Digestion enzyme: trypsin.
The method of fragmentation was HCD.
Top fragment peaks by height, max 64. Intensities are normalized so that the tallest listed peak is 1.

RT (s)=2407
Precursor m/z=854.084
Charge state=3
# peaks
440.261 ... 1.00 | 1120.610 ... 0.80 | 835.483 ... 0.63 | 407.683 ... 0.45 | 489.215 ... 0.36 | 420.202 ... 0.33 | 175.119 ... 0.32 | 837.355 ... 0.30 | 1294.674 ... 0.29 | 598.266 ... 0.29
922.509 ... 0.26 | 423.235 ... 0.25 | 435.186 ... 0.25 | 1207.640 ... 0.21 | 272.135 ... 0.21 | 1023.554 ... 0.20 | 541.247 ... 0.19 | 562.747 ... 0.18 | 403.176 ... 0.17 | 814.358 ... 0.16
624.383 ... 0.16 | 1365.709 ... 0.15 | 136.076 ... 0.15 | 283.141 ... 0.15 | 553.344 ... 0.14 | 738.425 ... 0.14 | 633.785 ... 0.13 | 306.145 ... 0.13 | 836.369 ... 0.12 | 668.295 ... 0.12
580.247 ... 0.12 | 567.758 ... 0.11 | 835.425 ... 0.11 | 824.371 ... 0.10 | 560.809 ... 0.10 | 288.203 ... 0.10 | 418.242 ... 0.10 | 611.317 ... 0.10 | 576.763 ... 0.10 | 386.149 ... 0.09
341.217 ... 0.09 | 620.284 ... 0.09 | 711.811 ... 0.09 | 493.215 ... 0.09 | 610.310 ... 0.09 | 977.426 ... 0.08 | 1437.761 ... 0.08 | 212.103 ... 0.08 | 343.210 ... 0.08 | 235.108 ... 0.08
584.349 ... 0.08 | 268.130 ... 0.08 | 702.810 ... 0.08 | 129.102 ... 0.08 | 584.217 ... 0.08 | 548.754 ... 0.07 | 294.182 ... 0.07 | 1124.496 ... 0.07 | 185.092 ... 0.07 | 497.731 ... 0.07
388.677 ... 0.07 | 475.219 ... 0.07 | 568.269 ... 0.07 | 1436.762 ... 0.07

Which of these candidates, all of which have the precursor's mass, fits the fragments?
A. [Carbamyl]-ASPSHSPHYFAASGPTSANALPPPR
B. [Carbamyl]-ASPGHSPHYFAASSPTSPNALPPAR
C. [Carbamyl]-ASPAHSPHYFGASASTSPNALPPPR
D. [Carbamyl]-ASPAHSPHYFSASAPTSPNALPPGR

Which one? B, [Carbamyl]-ASPGHSPHYFAASSPTSPNALPPAR.

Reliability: 99%
Ions assigned:
ion	m/z
imm Y	136.076
y1	175.119
int. SP	185.092
int. PN	212.103
int. PNA	283.141
y3	343.210
b8(2+)	407.683
y8(2+)	418.242
y4-17	423.235
y4	440.261
b9(2+)	489.215
b5	493.215
y5	553.344
y11(2+)	560.809
b10(2+)	562.747
int. PTSPNA	568.269
b6	580.247
b11(2+)	598.266
y6	624.383
b12(2+)	633.785
b13-18(2+)	668.295
b14-18(2+)	711.811
y7	738.425
b8	814.358
y8	835.483
y9	922.509
b9	977.426
y10	1023.554
y11	1120.610
b10	1124.496
y12	1207.640
y13	1294.674
y14	1365.709